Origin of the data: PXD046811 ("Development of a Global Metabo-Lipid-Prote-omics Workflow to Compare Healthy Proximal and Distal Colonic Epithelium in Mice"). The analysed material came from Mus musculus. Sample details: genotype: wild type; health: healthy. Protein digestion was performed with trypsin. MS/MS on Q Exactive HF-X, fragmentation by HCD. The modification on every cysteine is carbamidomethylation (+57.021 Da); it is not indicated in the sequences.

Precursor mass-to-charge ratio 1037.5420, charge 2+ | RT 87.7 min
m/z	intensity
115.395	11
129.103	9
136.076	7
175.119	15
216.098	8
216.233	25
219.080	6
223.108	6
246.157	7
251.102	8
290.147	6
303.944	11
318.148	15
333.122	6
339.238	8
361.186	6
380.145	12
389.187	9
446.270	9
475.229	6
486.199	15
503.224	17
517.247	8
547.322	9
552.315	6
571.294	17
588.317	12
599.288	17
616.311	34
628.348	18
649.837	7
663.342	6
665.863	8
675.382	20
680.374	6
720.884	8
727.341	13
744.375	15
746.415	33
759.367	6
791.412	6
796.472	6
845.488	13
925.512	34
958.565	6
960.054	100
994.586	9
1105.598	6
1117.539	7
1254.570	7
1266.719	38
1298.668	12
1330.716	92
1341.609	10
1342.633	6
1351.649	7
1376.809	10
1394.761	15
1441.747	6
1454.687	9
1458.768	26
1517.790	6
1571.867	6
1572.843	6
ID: VAM[Oxidation]ANIQPQM[Oxidation]LVAGATSIAR
Assignment confidence: 99%
Modified residues: oxidation on M3 and oxidation on M10
Theoretical neutral mass: 2073.0711 Da
Explained intensity: 52%
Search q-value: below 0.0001
Protein match: Vinculin (Vcl, Q64727)
Protein positions: 739-758
Organism: Mus musculus
Precursor neutral mass: 2073.069 Da
Residues the ladder does not order: V1-M3, P8-Q9, G14-A15, S17-I18
Marked peaks:
| m/z | ion |
|---|---|
| 175.119 | y1 |
| 219.080 | internal AM[Oxidation] |
| 246.157 | y2 |
| 318.148 | b3 |
| 333.122 | internal M[Oxidation]AN |
| 389.187 | b4 |
| 446.270 | y4 |
| 486.199 | b5-NH3 |
| 503.224 | b5 |
| 547.322 | y5 |
| 552.315 | b6-CH4SO |
| 588.317 | a6 |
| 599.288 | b6-NH3 |
| 616.311 | b6 |
| 665.863 | y13^2 |
| 675.382 | y7 |
| 680.374 | b7-CH4SO |
| 720.884 | y14-H2O^2 |
| 727.341 | b7-NH3 |
| 744.375 | b7 |
| 746.415 | y8 |
| 845.488 | y9 |
| 958.565 | y10 |
| 1105.598 | y11 |
| 1266.719 | y13-CH4SO |
| 1330.716 | y13 |
| 1441.747 | y14-NH3 |
| 1458.768 | y14 |
| 1571.867 | y15 |